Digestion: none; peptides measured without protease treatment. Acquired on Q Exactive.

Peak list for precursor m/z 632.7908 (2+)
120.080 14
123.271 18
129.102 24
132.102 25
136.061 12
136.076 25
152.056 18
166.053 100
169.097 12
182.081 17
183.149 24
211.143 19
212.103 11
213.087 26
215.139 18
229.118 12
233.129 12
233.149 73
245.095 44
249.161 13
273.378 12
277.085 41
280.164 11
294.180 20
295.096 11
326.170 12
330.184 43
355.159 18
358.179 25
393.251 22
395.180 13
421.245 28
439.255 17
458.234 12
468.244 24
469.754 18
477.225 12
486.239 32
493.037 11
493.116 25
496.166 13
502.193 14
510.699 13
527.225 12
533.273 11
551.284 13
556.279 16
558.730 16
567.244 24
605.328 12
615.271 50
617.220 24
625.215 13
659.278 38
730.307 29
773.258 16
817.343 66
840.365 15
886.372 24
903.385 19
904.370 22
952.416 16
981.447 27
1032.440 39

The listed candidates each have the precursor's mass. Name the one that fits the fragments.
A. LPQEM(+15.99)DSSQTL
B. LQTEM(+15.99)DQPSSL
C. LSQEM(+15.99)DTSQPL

Answer: A, LPQEM(+15.99)DSSQTL. Counting the matched b and y ions gives 9 for A, 1 for B and 1 for C.

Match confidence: firm, 99%
Fragment assignments: 132.10 (y1) | 183.15 (a2) | 211.14 (b2) | 215.14 (y2-H2O) | 233.15 (y2) | 355.16 (int(PQE)) | 468.24 (b4) | 502.19 (int(PQEM(+15.99))) | 551.28 (b5-CH4SO) | 615.27 (b5) | 617.22 (int(PQEM(+15.99)D)) | 730.31 (b6) | 817.34 (b7) | 886.37 (b8-H2O) | 904.37 (b8) | 1032.44 (b9)